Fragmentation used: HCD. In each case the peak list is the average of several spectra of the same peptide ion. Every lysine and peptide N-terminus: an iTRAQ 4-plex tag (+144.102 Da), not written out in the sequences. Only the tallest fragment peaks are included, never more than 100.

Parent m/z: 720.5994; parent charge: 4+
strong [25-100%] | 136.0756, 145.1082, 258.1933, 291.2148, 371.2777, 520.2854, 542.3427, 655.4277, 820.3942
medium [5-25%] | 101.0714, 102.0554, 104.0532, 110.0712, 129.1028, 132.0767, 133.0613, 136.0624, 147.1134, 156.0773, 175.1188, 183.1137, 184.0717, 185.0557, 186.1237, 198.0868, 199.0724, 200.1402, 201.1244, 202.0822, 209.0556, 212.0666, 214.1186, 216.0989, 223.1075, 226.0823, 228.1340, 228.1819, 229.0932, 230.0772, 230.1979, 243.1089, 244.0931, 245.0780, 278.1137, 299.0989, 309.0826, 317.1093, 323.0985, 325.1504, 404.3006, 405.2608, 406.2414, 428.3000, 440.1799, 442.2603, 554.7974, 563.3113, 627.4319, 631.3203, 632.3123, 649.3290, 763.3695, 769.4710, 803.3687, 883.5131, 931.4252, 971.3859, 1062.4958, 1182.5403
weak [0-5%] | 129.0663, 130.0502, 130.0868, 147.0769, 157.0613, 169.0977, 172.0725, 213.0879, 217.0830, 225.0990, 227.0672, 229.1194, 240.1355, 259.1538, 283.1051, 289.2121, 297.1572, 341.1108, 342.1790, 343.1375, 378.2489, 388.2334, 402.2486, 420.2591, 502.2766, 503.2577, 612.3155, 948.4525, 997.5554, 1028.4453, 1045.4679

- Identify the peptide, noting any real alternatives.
  LIGNLNNNQNVDNSYNQGNENDK (prob. 99%)

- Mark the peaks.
  Q immonium = 101.0714, E immonium = 102.0554, Y immonium = 136.0756, tag ion = 145.1082, int(GN) = 172.0725, int(NS-H2O) = 184.0717, int(NV-CO) = 186.1237, int(NL-CO) = 200.1402, int(NS) = 202.0822, int(NV) = 214.1186, int(NE-CO) = 216.0989, int(NE-H2O) = 226.0823, int(NL) = 228.1340, int(NN) = 229.0932, int(DN) = 230.0772, a_1 = 230.1979, int(NQ) = 243.1089, int(NE) = 244.0931, b_1 = 258.1933, int(YN) = 278.1137, y_1 = 291.2148, int(DNS-H2O) = 299.0989, int(DNS) = 317.1093, int(NLN) = 342.1790, int(NNN) = 343.1375, b_2 = 371.2777, y_2-H2O = 388.2334, y_2 = 406.2414, b_3 = 428.3000, y_3-H2O = 502.2766, y_3-NH3 = 503.2577, y_3 = 520.2854, b_4 = 542.3427, a_5 = 627.4319, y_4-H2O = 631.3203, y_4 = 649.3290, b_5 = 655.4277, y_5 = 763.3695, b_6 = 769.4710, y_6-NH3 = 803.3687, y_6 = 820.3942, b_7 = 883.5131, y_7-NH3 = 931.4252, y_7 = 948.4525, b_8 = 997.5554, y_8-NH3 = 1045.4679, y_8 = 1062.4958

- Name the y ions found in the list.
  y1, y2, y3, y4, y5, y6, y7 and y8.

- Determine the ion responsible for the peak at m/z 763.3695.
  m/z 763.3695 is assigned as y_5, that is, the last 5 residues (NENDK), charge 1+.

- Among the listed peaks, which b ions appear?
  b1, b2, b3, b4, b5, b6, b7 and b8.